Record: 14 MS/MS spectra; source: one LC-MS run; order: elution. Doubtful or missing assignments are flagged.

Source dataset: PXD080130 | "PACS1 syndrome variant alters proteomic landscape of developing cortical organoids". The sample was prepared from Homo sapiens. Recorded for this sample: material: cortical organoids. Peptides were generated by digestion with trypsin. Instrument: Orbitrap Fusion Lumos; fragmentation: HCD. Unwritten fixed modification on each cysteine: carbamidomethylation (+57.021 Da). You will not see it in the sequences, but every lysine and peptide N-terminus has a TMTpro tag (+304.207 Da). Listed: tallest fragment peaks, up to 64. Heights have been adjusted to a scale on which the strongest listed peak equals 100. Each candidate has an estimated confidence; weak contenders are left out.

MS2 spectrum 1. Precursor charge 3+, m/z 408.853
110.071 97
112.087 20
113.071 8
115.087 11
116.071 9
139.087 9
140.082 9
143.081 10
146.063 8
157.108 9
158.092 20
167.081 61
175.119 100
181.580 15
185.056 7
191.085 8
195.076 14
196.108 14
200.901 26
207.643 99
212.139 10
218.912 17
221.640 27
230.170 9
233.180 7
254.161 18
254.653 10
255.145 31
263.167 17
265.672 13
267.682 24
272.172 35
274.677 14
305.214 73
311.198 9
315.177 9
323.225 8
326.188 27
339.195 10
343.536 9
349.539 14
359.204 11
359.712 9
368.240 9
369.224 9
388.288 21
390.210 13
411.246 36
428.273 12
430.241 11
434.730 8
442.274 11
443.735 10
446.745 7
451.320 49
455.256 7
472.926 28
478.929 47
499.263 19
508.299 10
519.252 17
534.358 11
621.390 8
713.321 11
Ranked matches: {"RS[Phospho]AS[Phospho]SPR": "15%", "RS[Phospho]ASS[Phospho]PR": "15%"}
The site of the modification is ambiguous.
Precursor neutral mass: 1223.537 Da
Marked peaks, taking the likeliest candidate: 175.119: y1 | 272.172: y2 | 359.204: y3 | 157.108: y1-H2O | 158.092: y1-NH3 | 254.161: y2-H2O | 255.145: y2-NH3 | 499.263: y5-H3PO4 | 265.672: b2-H3PO4 2+ | 112.087: imm. R-NH3 | 305.214: cleaved tag

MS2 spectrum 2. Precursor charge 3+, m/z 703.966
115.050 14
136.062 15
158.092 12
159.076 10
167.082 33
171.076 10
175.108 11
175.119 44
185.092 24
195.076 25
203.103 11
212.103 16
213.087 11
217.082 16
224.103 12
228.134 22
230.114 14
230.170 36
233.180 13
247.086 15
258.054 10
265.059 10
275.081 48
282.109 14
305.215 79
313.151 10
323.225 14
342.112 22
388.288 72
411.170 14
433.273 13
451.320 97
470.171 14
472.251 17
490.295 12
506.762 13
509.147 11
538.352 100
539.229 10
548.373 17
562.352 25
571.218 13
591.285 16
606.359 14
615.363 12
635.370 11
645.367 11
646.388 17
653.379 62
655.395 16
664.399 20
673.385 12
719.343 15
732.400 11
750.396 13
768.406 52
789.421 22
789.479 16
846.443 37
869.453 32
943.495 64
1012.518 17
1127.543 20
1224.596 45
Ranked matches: {"GAGQQQS[Phospho]QEM[Oxidation]M[Oxidation]EVDR": "30%"}
Precursor neutral mass: 2108.876 Da
Marked peaks: 175.119: y1 | 433.273: b2 | 490.295: b3 | 158.092: y1-NH3 | 943.495: b7-H3PO4 | 305.215: cleaved tag

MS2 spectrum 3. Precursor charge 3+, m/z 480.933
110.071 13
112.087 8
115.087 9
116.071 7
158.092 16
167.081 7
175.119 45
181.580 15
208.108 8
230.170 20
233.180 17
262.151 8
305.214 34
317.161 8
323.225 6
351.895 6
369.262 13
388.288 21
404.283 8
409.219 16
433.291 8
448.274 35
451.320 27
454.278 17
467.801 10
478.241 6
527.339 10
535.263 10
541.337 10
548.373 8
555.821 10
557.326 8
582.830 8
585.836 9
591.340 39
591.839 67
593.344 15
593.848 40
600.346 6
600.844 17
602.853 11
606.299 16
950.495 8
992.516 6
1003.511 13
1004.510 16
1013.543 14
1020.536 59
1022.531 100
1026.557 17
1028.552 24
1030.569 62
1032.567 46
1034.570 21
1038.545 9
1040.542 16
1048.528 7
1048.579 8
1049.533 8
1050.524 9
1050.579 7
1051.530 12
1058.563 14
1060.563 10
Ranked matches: no peptide assigned
Precursor neutral mass: 1439.777 Da

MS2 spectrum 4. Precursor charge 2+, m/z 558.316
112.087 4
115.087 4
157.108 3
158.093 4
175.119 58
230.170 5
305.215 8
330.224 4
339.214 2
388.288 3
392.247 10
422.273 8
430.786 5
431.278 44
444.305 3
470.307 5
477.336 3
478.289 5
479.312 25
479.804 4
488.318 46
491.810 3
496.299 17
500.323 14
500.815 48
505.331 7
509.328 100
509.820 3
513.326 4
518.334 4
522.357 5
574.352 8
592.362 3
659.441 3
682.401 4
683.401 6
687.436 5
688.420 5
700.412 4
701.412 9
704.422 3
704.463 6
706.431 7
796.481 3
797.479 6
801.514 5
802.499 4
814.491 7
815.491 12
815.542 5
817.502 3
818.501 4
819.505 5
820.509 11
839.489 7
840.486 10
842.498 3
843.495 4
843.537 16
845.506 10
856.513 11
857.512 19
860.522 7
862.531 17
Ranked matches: unassigned
Precursor neutral mass: 1114.617 Da

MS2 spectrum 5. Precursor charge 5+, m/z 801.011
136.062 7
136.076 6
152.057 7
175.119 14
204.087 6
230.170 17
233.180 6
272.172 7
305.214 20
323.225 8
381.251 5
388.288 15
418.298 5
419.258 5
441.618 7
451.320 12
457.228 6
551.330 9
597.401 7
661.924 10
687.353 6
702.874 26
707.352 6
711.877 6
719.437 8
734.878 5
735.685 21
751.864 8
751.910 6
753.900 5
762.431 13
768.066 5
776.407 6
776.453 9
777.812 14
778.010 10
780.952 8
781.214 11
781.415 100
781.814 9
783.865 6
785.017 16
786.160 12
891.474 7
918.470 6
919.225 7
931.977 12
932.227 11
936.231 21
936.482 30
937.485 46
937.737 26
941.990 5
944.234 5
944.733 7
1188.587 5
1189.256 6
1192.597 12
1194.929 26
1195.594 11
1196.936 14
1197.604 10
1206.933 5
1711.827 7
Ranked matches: no confident match
Precursor neutral mass: 4000.019 Da

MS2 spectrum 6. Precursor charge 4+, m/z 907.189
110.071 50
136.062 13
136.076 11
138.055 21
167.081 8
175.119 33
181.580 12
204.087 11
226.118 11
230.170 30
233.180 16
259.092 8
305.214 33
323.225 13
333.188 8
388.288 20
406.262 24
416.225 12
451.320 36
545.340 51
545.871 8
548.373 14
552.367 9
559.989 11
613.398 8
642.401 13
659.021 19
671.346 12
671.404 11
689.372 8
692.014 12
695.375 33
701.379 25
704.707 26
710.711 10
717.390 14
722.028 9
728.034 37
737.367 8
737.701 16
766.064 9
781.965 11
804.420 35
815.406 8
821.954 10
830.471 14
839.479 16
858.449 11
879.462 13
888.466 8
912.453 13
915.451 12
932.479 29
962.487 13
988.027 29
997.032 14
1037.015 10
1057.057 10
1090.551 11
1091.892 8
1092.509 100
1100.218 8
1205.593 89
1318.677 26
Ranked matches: no reliable match
Precursor neutral mass: 3624.727 Da

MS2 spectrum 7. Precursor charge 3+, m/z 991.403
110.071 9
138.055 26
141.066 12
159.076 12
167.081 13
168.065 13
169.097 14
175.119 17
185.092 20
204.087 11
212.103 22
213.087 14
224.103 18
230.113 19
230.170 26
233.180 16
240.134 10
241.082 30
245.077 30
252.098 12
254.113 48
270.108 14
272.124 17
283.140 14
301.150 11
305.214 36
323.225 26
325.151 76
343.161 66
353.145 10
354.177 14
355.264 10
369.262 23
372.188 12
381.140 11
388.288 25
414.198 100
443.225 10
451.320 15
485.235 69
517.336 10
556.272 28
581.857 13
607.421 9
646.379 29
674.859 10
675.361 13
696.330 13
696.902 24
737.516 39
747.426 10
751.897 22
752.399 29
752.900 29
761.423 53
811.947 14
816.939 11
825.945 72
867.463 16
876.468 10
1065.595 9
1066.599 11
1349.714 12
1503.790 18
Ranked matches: unknown
Precursor neutral mass: 2971.187 Da

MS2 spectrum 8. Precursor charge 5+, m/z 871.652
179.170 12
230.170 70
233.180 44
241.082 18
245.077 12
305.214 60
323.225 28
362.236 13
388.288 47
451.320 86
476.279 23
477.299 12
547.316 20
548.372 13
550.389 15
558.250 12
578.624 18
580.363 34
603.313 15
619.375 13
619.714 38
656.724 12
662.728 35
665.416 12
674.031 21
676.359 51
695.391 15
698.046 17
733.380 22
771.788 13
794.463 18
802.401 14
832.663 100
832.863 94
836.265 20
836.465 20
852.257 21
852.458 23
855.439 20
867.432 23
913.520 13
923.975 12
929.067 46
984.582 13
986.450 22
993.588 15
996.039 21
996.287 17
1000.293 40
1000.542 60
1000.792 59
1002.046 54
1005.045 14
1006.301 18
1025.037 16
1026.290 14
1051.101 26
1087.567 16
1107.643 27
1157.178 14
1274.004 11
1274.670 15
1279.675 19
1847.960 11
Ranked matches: unassigned
Precursor neutral mass: 4353.224 Da

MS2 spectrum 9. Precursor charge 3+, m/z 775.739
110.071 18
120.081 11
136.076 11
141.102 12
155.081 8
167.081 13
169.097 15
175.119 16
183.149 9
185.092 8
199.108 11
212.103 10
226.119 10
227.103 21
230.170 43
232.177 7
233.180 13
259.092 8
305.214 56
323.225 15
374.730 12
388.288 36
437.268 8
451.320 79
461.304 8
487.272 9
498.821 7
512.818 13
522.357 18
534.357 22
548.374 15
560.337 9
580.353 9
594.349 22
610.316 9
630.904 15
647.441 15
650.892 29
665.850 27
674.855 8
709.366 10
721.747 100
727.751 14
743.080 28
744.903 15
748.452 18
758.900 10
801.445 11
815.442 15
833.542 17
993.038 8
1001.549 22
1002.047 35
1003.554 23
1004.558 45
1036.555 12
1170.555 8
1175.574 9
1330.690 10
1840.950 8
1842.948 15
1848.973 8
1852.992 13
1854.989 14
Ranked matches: unknown
Precursor neutral mass: 2324.195 Da

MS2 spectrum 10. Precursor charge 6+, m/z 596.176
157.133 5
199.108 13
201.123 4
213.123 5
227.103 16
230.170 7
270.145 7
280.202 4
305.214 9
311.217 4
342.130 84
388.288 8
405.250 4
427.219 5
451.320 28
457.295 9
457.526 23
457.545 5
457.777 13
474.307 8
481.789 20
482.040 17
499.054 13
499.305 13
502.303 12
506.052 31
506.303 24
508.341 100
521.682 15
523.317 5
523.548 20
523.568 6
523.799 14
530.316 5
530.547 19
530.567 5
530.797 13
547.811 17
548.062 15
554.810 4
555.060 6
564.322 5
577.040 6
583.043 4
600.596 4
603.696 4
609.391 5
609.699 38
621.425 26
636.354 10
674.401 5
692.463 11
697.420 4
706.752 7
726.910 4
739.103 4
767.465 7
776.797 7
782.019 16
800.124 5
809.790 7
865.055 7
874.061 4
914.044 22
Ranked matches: no confident match
Precursor neutral mass: 3571.012 Da

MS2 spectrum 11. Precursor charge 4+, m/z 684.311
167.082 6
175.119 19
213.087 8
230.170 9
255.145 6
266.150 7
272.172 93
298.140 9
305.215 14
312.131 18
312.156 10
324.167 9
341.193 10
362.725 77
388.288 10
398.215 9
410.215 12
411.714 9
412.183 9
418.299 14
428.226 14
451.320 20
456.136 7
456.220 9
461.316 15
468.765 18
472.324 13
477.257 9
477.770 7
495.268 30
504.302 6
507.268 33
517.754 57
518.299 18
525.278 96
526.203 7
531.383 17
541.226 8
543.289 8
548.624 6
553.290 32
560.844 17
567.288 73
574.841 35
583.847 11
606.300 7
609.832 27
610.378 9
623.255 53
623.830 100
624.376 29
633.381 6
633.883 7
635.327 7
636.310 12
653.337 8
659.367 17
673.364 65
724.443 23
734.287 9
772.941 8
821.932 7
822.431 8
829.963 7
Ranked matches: unassigned
Precursor neutral mass: 2733.215 Da

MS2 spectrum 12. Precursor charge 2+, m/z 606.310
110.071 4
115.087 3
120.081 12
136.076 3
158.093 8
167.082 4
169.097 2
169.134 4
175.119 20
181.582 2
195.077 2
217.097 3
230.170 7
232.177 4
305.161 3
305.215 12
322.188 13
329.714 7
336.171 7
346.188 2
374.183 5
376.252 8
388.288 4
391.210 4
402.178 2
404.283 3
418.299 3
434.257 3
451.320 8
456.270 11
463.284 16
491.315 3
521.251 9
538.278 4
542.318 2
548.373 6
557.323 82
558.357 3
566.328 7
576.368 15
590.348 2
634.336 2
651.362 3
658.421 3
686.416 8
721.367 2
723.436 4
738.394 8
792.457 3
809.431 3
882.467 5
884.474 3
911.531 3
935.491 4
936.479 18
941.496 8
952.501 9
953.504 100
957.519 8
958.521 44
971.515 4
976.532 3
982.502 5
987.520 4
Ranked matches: {"ASLFS[Phospho]FR": "95%"}
Modifications: phosphorylation on S5 | Theoretical neutral mass: 1210.6072 Da | Precursor neutral mass: 1210.605 Da | Order not fixed by the main ion series: none
Marked peaks: 175.119: y1 | 322.188: y2 | 376.252: b1 | 463.284: b2 | 576.368: b3 | 723.436: b4 | 158.093: y1-NH3 | 305.161: y2-NH3 | 391.210: y3-H3PO4 | 538.278: y4-H3PO4 | 651.362: y5-H3PO4 | 738.394: y6-H3PO4 | 558.357: b3-H2O | 792.457: b5-H3PO4 | 548.373: a3 | 557.323: parent-H3PO4 2+ | 120.081: imm. F | 305.215: cleaved tag

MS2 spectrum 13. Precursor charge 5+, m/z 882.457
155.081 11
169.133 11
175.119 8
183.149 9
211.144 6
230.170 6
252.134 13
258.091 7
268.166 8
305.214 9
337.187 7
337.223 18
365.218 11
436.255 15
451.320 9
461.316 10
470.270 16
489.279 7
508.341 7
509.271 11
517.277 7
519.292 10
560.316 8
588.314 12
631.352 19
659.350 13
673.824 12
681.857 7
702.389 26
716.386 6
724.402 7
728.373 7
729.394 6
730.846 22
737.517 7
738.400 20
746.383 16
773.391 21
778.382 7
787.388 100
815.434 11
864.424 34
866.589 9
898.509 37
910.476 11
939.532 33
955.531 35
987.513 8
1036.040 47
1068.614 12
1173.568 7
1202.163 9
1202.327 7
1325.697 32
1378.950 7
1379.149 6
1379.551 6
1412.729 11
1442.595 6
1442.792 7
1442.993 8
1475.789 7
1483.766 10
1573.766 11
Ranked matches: no reliable match
Precursor neutral mass: 4407.249 Da

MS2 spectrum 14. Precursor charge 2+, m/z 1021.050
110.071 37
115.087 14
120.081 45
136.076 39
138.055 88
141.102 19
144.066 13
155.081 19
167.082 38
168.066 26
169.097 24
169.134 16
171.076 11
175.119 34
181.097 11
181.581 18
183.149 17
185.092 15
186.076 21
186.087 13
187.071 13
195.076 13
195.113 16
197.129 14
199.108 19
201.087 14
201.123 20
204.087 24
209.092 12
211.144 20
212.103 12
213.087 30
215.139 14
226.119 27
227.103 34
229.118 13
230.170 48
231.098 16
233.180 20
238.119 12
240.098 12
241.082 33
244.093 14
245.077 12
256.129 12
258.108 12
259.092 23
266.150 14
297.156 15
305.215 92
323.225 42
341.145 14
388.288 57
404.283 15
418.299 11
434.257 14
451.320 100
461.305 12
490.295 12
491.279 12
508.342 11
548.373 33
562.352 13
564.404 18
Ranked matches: unknown
Precursor neutral mass: 2040.085 Da